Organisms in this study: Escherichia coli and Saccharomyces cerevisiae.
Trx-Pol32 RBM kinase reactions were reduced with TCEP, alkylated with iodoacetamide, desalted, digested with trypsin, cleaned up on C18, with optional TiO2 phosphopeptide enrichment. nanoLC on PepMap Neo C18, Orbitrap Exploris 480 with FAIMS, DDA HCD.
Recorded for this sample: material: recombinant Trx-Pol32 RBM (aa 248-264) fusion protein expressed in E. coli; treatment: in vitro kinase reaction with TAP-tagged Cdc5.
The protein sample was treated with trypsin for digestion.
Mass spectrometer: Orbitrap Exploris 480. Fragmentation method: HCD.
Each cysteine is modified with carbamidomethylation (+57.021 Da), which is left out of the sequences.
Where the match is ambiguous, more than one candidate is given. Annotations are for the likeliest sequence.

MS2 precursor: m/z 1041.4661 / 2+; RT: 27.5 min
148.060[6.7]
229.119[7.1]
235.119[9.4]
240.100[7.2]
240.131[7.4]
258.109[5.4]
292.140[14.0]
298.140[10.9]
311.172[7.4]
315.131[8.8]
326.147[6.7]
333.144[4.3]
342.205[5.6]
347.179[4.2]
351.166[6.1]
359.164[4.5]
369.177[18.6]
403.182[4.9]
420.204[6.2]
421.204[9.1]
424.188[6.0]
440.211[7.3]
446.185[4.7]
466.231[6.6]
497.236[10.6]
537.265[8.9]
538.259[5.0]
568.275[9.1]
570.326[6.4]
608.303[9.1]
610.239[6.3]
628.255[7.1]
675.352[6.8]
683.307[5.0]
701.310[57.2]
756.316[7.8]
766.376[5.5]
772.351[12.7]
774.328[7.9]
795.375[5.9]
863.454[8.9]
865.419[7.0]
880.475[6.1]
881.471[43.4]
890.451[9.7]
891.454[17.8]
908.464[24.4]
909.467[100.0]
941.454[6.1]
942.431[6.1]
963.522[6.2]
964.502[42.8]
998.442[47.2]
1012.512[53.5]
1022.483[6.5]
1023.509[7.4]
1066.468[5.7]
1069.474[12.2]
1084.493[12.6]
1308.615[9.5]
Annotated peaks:
m/z 148.060: y1
m/z 333.144: y3
m/z 701.310: y7
m/z 772.351: y8
m/z 998.442: y10
m/z 1069.474: y11
m/z 1308.615: y14
m/z 774.328: b7
m/z 942.431: b9
m/z 1084.493: b11
m/z 315.131: y3-H2O
m/z 683.307: y7-H2O
m/z 628.255: b6-H2O
m/z 756.316: b7-H2O
m/z 1066.468: b11-H2O
m/z 298.140: int. APE
m/z 311.172: int. PAAA
m/z 369.177: int. AAPE
m/z 466.231: int. PEAPA
m/z 497.236: int. PAAEQ
m/z 537.265: int. PAAAPE
Proposed sequence: EATEQSQPAAAPEAPAAEQGE
Confidence in the match: probable, 90%
Cleavages seen: 8 of 20; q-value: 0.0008; Protein match: Polyribonucleotide nucleotidyltransferase (pnp, Q8X9M3); Location: 691-711; Taxon: Escherichia coli; Measured neutral mass: 2080.918 Da; Order not fixed by the main ion series: E1-Q7, P8-A9, P12-E13, P15-E18, Q19-G20